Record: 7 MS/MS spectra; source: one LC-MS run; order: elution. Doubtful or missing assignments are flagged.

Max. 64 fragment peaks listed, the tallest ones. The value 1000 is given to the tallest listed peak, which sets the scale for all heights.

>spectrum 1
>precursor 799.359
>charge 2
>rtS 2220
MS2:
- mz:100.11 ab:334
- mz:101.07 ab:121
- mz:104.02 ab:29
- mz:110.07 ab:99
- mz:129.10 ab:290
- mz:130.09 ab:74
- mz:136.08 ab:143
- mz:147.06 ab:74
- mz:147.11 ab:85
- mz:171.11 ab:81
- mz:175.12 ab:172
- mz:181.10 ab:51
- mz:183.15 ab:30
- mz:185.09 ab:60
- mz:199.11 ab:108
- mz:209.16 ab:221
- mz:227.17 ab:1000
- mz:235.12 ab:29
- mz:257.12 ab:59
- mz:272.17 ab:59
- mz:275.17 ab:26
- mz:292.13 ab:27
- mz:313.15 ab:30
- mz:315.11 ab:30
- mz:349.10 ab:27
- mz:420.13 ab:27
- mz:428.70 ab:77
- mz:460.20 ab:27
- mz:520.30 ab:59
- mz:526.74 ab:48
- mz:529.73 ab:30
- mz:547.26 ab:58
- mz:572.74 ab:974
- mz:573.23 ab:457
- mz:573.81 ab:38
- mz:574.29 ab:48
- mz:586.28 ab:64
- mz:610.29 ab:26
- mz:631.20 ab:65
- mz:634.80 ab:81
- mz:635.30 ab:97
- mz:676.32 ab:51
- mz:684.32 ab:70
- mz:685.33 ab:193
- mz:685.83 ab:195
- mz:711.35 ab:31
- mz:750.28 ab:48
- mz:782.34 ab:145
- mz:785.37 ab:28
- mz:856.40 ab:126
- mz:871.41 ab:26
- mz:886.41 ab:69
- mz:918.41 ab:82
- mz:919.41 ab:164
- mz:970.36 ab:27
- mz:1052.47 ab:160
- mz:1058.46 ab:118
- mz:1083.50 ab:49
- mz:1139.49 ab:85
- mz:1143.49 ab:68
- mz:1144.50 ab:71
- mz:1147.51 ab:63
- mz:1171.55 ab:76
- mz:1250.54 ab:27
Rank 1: TTQQSPEDC[Propionamide]DFKK [0.35]
Annotated peaks: 101.07 -> Q immonium, 129.10 -> y1-H2O, 130.09 -> y1-NH3, 147.11 -> y1, 185.09 -> b2-H2O, 313.15 -> b3-H2O, 526.74 -> y8++, 711.35 -> y5, 1052.47 -> y8, 1139.49 -> y9, 1250.54 -> y10-NH3

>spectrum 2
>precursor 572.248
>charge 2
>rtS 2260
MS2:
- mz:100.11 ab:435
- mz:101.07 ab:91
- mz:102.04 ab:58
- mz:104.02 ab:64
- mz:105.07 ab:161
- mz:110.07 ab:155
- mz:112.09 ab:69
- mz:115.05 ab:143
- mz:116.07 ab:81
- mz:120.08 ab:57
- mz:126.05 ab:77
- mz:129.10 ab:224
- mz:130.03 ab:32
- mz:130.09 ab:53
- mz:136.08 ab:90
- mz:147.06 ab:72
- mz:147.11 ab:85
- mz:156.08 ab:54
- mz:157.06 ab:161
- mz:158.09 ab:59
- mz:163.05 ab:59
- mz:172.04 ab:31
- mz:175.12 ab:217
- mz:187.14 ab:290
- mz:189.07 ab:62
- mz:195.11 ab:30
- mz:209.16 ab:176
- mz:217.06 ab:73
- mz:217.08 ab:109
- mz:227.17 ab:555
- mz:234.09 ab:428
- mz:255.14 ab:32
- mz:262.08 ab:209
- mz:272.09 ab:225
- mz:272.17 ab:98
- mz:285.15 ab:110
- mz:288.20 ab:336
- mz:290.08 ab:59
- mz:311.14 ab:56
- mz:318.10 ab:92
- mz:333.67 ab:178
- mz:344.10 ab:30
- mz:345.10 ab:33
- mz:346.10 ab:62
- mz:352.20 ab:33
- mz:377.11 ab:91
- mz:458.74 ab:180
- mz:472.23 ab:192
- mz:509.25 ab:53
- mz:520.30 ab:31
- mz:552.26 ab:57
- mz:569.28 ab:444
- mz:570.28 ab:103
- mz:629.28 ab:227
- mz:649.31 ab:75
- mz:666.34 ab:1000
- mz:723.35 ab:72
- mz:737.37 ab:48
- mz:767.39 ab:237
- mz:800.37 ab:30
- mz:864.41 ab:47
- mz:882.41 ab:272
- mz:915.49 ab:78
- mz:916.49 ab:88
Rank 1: SC[Propionamide]DTPPPCPR [0.75]
Annotated peaks: 112.09 -> R-NH3 immonium, 158.09 -> y1-NH3, 175.12 -> y1, 195.11 -> int. PP, 217.08 -> int. DT, 234.09 -> a2, 255.14 -> y2-NH3, 262.08 -> b2, 272.17 -> y2, 285.15 -> y5++, 290.08 -> int. C[Propionamide]D, 333.67 -> y6++, 377.11 -> b3, 472.23 -> y4, 552.26 -> y5-NH3, 569.28 -> y5, 649.31 -> y6-NH3, 666.34 -> y6, 767.39 -> y7, 864.41 -> y8-H2O, 882.41 -> y8

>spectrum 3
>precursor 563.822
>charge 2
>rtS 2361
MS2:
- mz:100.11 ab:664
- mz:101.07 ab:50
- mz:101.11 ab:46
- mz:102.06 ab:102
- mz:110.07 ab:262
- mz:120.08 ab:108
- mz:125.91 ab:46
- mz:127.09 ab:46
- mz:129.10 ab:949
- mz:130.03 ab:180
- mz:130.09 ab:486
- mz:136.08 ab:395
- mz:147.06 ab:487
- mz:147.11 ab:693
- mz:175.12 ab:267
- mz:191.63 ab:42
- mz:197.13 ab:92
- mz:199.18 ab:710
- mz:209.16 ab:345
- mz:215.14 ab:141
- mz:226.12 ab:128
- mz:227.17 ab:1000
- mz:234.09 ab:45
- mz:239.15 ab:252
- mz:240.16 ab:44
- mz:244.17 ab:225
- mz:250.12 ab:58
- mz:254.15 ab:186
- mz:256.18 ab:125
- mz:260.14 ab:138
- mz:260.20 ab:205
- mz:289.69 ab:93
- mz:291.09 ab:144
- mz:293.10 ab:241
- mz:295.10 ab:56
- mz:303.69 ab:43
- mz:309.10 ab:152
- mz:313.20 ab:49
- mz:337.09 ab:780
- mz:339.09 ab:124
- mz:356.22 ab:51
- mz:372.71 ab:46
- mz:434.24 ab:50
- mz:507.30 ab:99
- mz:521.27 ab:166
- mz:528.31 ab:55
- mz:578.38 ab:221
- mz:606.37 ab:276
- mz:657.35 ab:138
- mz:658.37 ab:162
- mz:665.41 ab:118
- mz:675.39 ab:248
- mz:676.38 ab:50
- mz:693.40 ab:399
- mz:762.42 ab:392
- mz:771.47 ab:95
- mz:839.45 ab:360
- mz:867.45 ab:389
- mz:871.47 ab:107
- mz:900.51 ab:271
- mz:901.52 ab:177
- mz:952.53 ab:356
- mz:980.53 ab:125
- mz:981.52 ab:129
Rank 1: VRGPPVSC[Propionamide]IK [0.90]
Chemical formula: C49H87N15O13S
Matched intensity: 40%
Backbone bonds with an ion: 7 of 9
Annotated peaks: 101.11 -> K immonium, 129.10 -> y1-H2O, 130.09 -> y1-NH3, 147.11 -> y1, 239.15 -> b2-NH3, 254.15 -> b5++, 256.18 -> b2, 260.20 -> y2, 303.69 -> b6++, 313.20 -> b3, 507.30 -> b5, 521.27 -> y4, 578.38 -> a6, 606.37 -> b6, 665.41 -> a7, 675.39 -> b7-H2O, 693.40 -> b7, 839.45 -> a8, 867.45 -> b8, 871.47 -> y8, 952.53 -> a9, 980.53 -> b9

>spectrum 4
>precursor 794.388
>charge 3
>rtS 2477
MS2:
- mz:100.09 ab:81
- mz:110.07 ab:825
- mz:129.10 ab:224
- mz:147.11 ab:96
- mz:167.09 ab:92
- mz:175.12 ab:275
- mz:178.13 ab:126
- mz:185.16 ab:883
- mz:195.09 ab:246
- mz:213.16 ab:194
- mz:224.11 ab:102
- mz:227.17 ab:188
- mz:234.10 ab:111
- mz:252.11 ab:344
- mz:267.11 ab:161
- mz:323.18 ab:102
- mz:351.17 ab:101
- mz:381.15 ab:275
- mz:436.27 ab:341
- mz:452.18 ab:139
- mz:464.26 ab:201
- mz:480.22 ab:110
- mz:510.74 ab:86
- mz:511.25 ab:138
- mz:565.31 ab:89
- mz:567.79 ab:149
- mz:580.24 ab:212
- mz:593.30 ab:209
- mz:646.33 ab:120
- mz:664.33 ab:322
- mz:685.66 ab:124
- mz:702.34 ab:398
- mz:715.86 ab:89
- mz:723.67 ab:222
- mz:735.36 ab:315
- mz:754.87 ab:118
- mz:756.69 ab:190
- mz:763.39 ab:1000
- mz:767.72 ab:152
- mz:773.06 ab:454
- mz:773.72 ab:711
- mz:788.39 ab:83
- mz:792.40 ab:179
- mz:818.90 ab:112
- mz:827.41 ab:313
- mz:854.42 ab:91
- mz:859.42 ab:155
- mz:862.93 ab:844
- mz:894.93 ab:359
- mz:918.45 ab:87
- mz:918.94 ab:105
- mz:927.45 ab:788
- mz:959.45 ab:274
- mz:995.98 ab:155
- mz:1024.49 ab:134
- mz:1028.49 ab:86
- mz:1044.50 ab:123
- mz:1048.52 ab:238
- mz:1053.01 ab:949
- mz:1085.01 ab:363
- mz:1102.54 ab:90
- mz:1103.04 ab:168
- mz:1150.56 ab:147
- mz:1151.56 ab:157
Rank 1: IVGGHEAQPHSRPYM[Oxidation]ASLQMR [0.65]; or IVGGHEAQPHSRPYMASLQM[Oxidation]R [0.25]
Annotated peaks for the leading candidate: 110.07 -> H immonium, 175.12 -> y1, 185.16 -> a2, 213.16 -> b2, 252.11 -> int. GGH, 351.17 -> int. VGGH, 381.15 -> int. GGHE, 436.27 -> a5, 464.26 -> b5, 565.31 -> a6, 593.30 -> b6, 646.33 -> b7-H2O, 723.67 -> y19+++, 756.69 -> y20+++, 773.06 -> p-CH4SO+++, 788.39 -> p-H2O+++, 792.40 -> b8, 827.41 -> y14-CH4SO++, 859.42 -> y14++, 862.93 -> y15-CH4SO++, 894.93 -> y15++, 927.45 -> y16-CH4SO++, 959.45 -> y16++, 1048.52 -> y9-CH4SO, 1053.01 -> y19-CH4SO++, 1085.01 -> y19++

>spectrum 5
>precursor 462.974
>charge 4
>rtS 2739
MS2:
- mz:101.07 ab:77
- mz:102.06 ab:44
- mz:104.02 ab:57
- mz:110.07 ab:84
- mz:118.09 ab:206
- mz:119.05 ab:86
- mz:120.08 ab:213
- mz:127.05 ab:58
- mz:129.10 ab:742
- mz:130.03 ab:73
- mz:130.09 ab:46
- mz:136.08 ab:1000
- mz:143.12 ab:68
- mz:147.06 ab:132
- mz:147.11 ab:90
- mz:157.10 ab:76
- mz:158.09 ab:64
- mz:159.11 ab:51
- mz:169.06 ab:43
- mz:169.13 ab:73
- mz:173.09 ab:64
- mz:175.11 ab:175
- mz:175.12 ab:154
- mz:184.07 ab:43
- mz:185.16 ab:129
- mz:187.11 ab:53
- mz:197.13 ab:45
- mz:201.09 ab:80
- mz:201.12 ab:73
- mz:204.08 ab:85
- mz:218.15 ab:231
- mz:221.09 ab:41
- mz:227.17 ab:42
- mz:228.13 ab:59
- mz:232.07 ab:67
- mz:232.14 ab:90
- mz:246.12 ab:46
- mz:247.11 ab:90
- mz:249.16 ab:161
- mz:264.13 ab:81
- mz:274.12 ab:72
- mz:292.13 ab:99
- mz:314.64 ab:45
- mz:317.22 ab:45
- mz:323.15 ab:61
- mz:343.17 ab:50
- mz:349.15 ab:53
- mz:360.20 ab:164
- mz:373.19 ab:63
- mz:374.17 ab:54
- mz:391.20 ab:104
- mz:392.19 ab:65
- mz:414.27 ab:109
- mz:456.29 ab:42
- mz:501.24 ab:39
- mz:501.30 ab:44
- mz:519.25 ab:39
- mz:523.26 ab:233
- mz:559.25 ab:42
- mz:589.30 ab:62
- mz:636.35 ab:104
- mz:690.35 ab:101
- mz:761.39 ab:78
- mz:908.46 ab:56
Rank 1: CITCIYYLNKNWDAK at M+1 [0.65]
Annotated peaks: 129.10 -> y1-H2O, 130.09 -> y1-NH3, 136.08 -> Y immonium, 147.11 -> y1, 201.12 -> y2-NH3, 218.15 -> y2, 391.20 -> int. YLN, 501.24 -> y4-H2O, 519.25 -> y4, 761.39 -> y6

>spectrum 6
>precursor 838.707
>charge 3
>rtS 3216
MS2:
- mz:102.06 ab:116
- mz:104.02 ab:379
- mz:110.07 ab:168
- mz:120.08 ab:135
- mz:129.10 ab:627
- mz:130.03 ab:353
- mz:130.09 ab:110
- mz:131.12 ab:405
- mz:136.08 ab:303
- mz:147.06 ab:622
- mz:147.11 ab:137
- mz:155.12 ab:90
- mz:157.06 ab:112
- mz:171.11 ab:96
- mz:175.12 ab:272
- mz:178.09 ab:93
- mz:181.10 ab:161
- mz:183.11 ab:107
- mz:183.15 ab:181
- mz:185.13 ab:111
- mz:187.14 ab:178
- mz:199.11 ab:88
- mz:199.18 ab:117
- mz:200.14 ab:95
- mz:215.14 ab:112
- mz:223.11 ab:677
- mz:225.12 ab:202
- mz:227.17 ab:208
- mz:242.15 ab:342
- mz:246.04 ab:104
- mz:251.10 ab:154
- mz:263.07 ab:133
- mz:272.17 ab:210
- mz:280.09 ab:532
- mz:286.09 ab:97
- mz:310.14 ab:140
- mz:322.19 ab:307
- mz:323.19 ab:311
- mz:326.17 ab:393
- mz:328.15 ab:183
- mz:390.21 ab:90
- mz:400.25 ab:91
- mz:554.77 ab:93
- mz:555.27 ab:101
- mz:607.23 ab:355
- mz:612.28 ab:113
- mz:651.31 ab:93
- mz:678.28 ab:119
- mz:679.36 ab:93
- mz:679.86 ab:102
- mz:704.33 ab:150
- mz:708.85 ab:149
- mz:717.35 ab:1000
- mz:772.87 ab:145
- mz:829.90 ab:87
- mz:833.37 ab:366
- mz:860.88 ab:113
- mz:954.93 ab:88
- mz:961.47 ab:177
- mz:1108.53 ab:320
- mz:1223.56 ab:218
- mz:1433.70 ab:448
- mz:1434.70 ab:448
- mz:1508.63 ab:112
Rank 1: SYSCQVTHEGSTVEKTVAPTEC[Propionamide]S [0.40]
Annotated peaks: 102.06 -> E immonium, 110.07 -> H immonium, 136.08 -> Y immonium, 223.11 -> a2, 251.10 -> b2, 280.09 -> y2, 310.14 -> a3, 607.23 -> y5, 678.28 -> y6, 860.88 -> b16-NH3++, 1508.63 -> b14

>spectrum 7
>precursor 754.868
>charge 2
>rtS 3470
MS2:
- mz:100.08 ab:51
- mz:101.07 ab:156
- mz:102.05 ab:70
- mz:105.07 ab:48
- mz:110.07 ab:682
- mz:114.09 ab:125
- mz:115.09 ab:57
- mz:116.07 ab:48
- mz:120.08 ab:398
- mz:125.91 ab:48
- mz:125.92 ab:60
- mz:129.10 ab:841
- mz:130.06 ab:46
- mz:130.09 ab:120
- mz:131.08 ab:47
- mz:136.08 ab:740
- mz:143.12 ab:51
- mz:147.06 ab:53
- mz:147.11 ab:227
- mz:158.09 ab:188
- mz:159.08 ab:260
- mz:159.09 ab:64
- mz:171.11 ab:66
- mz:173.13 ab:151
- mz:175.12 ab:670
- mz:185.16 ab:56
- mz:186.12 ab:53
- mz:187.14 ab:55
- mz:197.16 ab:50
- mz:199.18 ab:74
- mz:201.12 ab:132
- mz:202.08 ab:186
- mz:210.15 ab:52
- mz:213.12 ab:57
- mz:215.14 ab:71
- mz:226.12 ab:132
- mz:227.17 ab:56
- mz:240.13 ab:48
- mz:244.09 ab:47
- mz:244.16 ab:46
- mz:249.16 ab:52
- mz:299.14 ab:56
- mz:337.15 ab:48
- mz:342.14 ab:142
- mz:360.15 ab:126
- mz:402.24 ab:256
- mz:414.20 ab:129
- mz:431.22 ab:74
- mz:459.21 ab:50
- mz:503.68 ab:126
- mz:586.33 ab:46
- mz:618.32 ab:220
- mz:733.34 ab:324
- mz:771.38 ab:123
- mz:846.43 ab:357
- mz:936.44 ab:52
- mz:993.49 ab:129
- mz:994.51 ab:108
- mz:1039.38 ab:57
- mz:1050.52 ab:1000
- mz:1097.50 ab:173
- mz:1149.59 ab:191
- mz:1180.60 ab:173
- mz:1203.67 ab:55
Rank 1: ASSNVGFIDTDQVR [0.99]
Chemical formula: C63H101N19O24
Matched intensity: 46%
Backbone bonds with an ion: 9 of 13
Peptide ends: one end was not made by the enzyme
Annotated peaks: 101.07 -> Q immonium, 120.08 -> F immonium, 131.08 -> a2, 158.09 -> y1-NH3, 159.08 -> b2, 175.12 -> y1, 202.08 -> int. SN, 244.09 -> int. DQ, 342.14 -> b4-H2O, 360.15 -> b4, 402.24 -> y3, 431.22 -> a5, 459.21 -> b5, 618.32 -> y5, 733.34 -> y6, 846.43 -> y7, 993.49 -> y8, 1050.52 -> y9, 1149.59 -> y10

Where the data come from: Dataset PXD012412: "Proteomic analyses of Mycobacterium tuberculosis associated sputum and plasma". Species in the dataset: Mycobacterium tuberculosis and Homo sapiens. Proteomic survey of sputum and blood plasma from people with active tuberculosis, latent tuberculosis and healthy individuals, aiming to find biomarkers that distinguish infection outcomes. Proteins digested by filter-aided sample preparation (FASP) with trypsin; shotgun LC-MS/MS on an Ultimate 3000 nano-LC coupled to a Q Exactive mass spectrometer, data-dependent acquisition. Conditions of this sample: extract: FASP tryptic digest. Proteolysis: trypsin. Peptides were fragmented with HCD and the spectra were recorded on Q Exactive.